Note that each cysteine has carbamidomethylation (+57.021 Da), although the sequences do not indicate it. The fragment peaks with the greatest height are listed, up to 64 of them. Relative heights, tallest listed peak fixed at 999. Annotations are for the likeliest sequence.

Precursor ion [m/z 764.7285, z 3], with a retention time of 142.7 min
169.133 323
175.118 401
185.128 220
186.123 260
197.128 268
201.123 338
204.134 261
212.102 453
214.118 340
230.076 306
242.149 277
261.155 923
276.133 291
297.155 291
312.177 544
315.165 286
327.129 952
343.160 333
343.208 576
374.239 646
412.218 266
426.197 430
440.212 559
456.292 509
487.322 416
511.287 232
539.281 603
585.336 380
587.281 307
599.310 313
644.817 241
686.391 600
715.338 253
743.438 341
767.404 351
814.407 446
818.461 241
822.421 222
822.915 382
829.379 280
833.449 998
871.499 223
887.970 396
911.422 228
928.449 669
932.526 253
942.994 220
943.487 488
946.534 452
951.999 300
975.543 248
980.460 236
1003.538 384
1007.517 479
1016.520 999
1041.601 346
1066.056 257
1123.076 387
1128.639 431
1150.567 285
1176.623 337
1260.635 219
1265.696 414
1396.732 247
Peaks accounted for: 175.12 (y1), 186.12 (a2), 214.12 (b2), 297.16 (b3-H2O), 315.17 (b3), 343.21 (y3), 456.29 (y4), 585.34 (y5), 767.40 (y13-NH3(2+)), 833.45 (y7), 946.53 (y8), 1176.62 (y10)
Likeliest peptide: VNTLCPGFVQTELFTEIPAR
Assignment confidence: confident, 99%
Modifications: only the fixed ones | Elemental formula: C103H162N26O31S | Calculated monoisotopic mass: 2291.1620 Da | Mass error: +0.7 ppm | Residues the ladder does not order: V1-N2, L4-Q10, T11-E12, F14-T15, P18-A19
Probably co-isolated: VPNDIFQNVEQLQHMHSGLQQQLLGGK [z=4] - 197.13 (b2), 204.13 (y2), 261.16 (y3), 374.24 (y4), 426.20 (b4), 487.32 (y5), 539.28 (b5), 743.44 (y7), 814.41 (b7), 871.50 (y8), 928.45 (b8), 1041.60 (y10), 1128.64 (y11), 1265.70 (y12), 1396.73 (y13)

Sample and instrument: The sample material stems from Sparus aurata. The peptides result from digestion with trypsin. Instrument of acquisition: Q Exactive.